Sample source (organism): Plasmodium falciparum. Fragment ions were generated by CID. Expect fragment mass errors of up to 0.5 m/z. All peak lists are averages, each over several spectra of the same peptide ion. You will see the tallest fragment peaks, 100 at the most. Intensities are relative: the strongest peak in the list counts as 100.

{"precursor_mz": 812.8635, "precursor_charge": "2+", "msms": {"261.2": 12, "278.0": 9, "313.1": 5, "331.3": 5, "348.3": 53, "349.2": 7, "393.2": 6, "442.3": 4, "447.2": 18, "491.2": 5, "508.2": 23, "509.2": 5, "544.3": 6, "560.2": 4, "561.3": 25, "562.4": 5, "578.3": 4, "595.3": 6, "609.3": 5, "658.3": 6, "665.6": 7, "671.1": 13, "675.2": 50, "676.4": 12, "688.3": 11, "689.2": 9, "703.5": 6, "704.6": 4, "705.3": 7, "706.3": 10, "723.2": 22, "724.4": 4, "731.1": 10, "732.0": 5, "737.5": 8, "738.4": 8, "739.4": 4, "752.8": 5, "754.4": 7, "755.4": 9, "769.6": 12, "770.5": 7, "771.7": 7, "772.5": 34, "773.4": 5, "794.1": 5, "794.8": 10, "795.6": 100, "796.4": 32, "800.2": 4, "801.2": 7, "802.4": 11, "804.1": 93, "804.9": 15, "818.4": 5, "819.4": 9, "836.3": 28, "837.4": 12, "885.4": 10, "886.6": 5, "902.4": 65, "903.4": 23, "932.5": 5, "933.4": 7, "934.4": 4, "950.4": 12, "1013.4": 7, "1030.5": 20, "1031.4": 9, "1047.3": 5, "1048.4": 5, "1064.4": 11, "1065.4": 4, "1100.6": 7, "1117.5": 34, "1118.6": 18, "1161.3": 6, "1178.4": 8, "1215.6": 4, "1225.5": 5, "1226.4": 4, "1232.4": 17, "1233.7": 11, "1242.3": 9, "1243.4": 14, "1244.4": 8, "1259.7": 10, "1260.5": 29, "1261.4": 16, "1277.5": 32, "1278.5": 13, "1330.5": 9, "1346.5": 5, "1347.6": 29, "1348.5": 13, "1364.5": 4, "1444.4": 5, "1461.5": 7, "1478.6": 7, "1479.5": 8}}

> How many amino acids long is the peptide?
Number of residues: 14.

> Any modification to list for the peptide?
No modifications to list.

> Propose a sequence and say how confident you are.
#1 YNDDSQINNNVSNK, 0.99

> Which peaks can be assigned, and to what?
804.1 parent-H2O++, 902.4 y8, 348.3 y3, 675.2 y6, 1117.5 y10, 1277.5 b11, 1260.5 b11-NH3, 1347.6 y12, 836.3 b7, 561.3 y5, 508.2 b4, 903.4 y8 isotope, 723.2 b6, 1030.5 y9, 447.2 y4, 1118.6 y10 isotope, 1232.4 y11, 1261.4 b11-NH3 isotope, 1278.5 b11 isotope, 1348.5 y12 isotope, 837.4 b7 isotope, 950.4 b8, 261.2 y2, 1064.4 b9, 885.4 y8-NH3, 278.0 b2, 1031.4 y9 isotope, 1178.4 b10, 1479.5 b13 isotope, 705.3 b6-H2O, 1478.6 b13, 1013.4 y9-NH3, 1461.5 b13-NH3, 933.4 b8-NH3, 658.3 y6-NH3, 393.2 b3, 1161.3 b10-NH3, 544.3 y5-NH3, 509.2 b4 isotope, 562.4 y5 isotope, 491.2 b4-NH3, 1346.5 b12-H2O, 1047.3 b9-NH3, 886.6 y8-NH3 isotope, 1215.6 y11-NH3, 934.4 b8-NH3 isotope, 1065.4 b9 isotope, 1364.5 b12

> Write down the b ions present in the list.
b2, b3, b4, b6, b7, b8, b9, b10, b11, b12 and b13.

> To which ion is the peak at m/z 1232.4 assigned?
mz=1232.4; ion=y11; description=the last 11 residues (DSQINNNVSNK), charge 1+